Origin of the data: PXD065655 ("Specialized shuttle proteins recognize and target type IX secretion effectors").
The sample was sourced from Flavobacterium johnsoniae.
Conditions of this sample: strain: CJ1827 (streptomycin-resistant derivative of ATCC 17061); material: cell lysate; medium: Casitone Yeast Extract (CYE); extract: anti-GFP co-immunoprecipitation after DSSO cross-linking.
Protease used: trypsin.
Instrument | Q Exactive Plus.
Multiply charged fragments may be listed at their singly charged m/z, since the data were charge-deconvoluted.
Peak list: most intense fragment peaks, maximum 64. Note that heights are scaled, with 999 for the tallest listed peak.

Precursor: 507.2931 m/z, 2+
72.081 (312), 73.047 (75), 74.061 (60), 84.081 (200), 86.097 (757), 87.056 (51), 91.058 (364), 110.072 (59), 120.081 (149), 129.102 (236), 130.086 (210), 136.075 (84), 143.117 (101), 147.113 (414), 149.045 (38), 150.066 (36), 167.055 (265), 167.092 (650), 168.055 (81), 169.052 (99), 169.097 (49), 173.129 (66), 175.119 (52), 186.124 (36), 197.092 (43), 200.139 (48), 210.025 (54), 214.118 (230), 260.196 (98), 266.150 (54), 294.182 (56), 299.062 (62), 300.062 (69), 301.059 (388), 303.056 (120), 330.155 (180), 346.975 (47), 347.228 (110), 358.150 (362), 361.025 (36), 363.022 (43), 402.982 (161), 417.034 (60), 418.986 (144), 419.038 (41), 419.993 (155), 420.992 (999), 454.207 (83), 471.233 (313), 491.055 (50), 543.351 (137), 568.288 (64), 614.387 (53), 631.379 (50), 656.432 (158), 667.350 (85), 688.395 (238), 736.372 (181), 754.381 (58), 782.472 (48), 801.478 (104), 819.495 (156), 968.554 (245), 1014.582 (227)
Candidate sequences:
- H(cam)YLPVSIK, probability 0.70
- (cam)-HYLPVSIK, probability 0.15
Measured neutral mass: 1012.572 Da
Interpreted peaks for the leading candidate: 72.081 imm(V); 84.081 imm(K-17); 86.097 imm(L/I); 110.072 imm(H); 129.102 y1-18; 130.086 y1-17; 136.075 imm(Y); 147.113 y1; 167.092 a1; 260.196 y2; 330.155 a2; 347.228 y3; 358.150 b2; 471.233 b3; 543.351 y5; 568.288 b4; 656.432 y6; 667.350 b5; 736.372 b6-18; 754.381 b6; 801.478 y7-18; 819.495 y7